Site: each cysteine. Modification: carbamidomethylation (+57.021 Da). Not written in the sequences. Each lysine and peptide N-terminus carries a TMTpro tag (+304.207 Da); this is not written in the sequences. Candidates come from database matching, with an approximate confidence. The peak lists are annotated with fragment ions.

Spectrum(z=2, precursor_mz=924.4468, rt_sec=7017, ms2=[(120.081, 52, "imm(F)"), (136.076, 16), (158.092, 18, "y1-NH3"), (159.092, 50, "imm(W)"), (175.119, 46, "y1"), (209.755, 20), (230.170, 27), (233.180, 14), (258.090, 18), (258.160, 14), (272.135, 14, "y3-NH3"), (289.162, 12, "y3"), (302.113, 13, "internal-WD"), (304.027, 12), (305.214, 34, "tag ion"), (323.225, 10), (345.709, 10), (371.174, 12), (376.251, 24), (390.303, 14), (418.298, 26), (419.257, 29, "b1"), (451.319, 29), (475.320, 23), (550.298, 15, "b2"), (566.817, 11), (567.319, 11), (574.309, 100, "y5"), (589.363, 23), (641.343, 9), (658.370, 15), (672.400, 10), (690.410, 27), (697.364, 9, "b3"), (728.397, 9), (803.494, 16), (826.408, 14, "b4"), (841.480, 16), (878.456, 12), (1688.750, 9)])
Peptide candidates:
  NMFEFWDWVGGR, firm, 99%
Formula: C81[13C]7H119N19[15N]2O21S
Precursor error: +0.3 ppm
Backbone bonds with an ion: 7 of 11
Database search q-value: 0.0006
Organism: Rattus norvegicus
Order taken from the database: F5-D7, W8-V9

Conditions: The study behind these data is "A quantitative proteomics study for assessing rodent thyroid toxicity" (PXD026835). Organism of origin: Rattus norvegicus. Sample conditions: strain: Wistar (RjHan:WI), male; material: liver; fraction: 1. The peptides come from proteins digested with trypsin. The instrument was Q Exactive HF, and the fragmentation method was HCD.